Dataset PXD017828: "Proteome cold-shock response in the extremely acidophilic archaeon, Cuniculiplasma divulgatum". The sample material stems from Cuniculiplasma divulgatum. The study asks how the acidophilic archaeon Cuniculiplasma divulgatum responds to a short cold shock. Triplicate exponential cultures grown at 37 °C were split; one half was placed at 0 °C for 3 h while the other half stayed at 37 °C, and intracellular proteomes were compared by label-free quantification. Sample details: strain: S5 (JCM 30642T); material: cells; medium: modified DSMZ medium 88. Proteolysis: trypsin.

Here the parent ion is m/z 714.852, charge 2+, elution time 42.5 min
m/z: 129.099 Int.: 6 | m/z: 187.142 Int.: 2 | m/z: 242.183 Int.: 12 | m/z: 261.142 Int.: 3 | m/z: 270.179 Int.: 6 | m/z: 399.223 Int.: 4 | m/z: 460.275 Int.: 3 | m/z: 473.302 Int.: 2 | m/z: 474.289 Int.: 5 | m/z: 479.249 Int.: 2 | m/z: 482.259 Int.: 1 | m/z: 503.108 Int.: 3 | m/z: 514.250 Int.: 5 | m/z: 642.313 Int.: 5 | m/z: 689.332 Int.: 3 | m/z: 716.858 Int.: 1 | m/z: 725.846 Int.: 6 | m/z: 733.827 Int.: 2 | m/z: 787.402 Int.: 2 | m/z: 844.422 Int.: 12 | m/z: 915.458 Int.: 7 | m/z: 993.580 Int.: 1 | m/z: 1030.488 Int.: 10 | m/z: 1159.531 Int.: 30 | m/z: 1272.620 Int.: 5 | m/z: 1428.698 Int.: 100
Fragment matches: 242.183 -> a3, 270.179 -> b3, 1159.531 -> y11, 1272.620 -> y12
Peptide call: GVIDVSSSSYESAK [60%]